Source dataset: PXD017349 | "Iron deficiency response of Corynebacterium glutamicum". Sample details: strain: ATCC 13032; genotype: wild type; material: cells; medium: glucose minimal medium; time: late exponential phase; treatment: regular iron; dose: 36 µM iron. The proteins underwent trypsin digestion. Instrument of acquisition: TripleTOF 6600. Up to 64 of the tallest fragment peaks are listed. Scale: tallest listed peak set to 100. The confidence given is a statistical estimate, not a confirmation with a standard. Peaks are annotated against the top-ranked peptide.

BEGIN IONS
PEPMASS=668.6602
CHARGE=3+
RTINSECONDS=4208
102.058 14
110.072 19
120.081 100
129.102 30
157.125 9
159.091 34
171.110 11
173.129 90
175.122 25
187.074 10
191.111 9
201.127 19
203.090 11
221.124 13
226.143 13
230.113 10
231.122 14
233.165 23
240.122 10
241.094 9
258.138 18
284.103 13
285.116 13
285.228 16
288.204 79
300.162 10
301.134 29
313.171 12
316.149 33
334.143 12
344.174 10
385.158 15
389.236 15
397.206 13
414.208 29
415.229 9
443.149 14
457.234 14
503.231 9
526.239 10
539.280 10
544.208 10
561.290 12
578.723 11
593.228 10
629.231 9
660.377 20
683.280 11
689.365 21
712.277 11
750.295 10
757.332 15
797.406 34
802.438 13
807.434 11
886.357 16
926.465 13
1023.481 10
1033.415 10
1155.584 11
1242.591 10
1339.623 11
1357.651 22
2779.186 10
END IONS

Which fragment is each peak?
175.12	y1
288.20	y2
561.29	y5
660.38	y6
926.47	y8
1155.58	y10
1242.59	y11
1357.65	y12
201.13	b2
316.15	b3
1339.62	y12-H2O
173.13	a2
334.14	internal-DAF
110.07	H immonium
120.08	F immonium

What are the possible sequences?
* SLDAFIDSTQEHVTGDIR [99%]

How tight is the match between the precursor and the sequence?
The error is -0.4 ppm, given a calculated m/z of 668.6605.

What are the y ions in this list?
y1, y2, y5, y6, y8, y10, y11 and y12.

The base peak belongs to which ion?
The ion observed at m/z 120.081 is F immonium. It represents the immonium ion of phenylalanine.

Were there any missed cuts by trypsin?
No, none.